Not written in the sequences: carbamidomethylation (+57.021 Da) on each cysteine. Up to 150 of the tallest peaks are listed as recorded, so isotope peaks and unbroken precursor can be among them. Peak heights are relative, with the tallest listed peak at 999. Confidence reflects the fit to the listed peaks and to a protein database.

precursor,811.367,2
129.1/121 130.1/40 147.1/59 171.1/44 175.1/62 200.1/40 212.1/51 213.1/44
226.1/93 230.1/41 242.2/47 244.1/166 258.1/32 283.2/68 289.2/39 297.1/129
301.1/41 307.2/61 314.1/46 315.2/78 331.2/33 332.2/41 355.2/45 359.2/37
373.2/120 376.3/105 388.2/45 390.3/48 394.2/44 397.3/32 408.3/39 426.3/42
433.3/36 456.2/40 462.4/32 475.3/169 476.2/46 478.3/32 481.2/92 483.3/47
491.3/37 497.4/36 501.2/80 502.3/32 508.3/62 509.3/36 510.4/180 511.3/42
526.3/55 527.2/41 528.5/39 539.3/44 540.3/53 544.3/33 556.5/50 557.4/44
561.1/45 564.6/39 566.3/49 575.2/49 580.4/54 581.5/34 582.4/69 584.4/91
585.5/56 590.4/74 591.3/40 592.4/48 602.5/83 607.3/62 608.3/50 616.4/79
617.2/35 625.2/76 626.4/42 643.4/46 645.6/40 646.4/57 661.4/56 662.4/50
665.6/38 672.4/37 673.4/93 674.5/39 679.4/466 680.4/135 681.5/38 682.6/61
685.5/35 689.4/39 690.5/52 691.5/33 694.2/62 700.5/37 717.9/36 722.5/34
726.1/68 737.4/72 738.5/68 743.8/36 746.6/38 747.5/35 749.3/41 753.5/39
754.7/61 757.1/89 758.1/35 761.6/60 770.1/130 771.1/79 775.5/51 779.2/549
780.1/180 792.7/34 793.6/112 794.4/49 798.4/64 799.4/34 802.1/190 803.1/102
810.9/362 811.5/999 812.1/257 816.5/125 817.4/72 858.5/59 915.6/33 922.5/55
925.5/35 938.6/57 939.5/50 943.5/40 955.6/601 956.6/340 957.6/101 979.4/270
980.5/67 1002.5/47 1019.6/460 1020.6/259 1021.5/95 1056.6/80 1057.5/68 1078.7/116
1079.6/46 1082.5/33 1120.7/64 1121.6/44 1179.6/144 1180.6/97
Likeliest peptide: ENAQTVYHPTSSCK (99%)
Chemical formula: C67H104N20O25S | Calculated mass: 1620.7202 Da | Share of listed intensity explained: 23% | Cleavages seen: 12 of 13 | Source protein: Glucose-methanol-choline oxidoreductase N-terminal domain-containing protein (A0A913X959) | Taxon: Exaiptasia diaphana | Residues the ladder does not order: E1-N2
Explained peaks: y1 at 147.1 | b2-H2O at 226.1 | b2 at 244.1 | y2-H2O at 289.2 | b3-H2O at 297.1 | y2 at 307.2 | b3 at 315.2 | y3 at 394.2 | b4-NH3 at 426.3 | y4 at 481.2 | b5-H2O at 526.3 | b5 at 544.3 | y5 at 582.4 | y10^2+ at 590.4 | b6 at 643.4 | y6-H2O at 661.4 | y6 at 679.4 | y6 M+1 at 680.4 | y7-H2O at 798.4 | precursor-H2O^2+ at 802.1 | y7 at 816.5 | y7 M+1 at 817.4 | b8-H2O at 925.5 | b8 at 943.5 | y8 at 979.4 | y8 M+1 at 980.5 | y9 at 1078.7 | y9 M+1 at 1079.6 | y10 at 1179.6 | y10 M+1 at 1180.6

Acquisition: The sample analysed here came from Exaiptasia diaphana. Sample conditions: material: host tissue fraction (symbionts removed). Digestion of the proteins employed trypsin. Instrument: Orbitrap Fusion Lumos, HCD. The fragment scans are low resolution (about ±0.5 m/z).